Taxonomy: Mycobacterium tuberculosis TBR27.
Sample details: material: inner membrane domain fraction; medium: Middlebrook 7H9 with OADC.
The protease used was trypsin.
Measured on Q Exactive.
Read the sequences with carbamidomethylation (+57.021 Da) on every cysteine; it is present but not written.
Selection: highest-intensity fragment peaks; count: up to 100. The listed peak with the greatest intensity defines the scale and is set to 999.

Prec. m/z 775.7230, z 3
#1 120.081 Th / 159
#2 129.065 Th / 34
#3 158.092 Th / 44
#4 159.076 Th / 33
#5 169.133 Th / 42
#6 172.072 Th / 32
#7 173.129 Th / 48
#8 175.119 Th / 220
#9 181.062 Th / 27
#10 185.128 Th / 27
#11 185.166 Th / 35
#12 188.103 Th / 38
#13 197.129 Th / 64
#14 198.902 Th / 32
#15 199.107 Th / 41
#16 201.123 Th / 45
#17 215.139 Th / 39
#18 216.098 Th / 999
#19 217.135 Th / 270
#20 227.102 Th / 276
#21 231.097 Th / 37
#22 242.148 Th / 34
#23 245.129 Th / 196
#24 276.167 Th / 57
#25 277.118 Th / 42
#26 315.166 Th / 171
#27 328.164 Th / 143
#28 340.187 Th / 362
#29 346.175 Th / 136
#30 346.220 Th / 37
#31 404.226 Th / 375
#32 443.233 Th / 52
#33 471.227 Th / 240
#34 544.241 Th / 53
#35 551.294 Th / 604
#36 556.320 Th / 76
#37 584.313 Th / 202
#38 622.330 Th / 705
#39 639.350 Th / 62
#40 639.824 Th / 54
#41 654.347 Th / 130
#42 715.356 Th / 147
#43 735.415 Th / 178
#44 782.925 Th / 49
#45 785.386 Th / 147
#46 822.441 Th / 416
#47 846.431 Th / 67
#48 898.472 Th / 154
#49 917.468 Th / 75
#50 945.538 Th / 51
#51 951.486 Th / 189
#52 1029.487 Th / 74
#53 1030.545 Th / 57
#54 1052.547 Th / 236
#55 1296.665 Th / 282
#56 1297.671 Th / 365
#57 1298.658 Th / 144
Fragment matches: 175.119 [y1]; 276.167 [y2]; 404.226 [y4]; 551.294 [y5]; 622.330 [y6]; 735.415 [y7]; 822.441 [y8]; 951.486 [y9]; 1052.547 [y10]; 1296.665 [y12]; 216.098 [b2]; 315.166 [b3]; 654.347 [b6]; 785.386 [b7]; 898.472 [b8]; 158.092 [y1-NH3]; 639.824 [y12-H2O++]; 188.103 [a2]; 129.065 [internal-GA]; 169.133 [internal-VP-CO]; 173.129 [internal-SL-CO]; 185.128 [internal-LA]; 197.129 [internal-VP]; 199.107 [internal-PE-CO]; 201.123 [internal-SL]; 217.135 [internal-LM-CO]; 227.102 [internal-PE]; 231.097 [internal-TE]; 245.129 [internal-LM]; 328.164 [internal-PFT-H2O]; 340.187 [internal-PEL]; 346.175 [internal-PFT]; 471.227 [internal-PELM]; 584.313 [internal-PELMI]; 715.356 [internal-PELMIM]; 120.081 [immonium F]; 1297.671 [y12 isotope]; 1298.658 [y12 2nd isotope]
Possible sequences:
1. TNVPELMIMPFTESLAFGATR, probability 0.99
Elemental formula: C104H165N25O31S2; Calculated monoisotopic mass: 2324.1545 Da; Precursor error: -3.1 ppm; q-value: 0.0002; Protein's organism: Mycobacterium tuberculosis; Measured neutral mass: 2324.147 Da; Order not fixed by the main ion series: T1-N2, P4-L6, P10-F11, G18-A19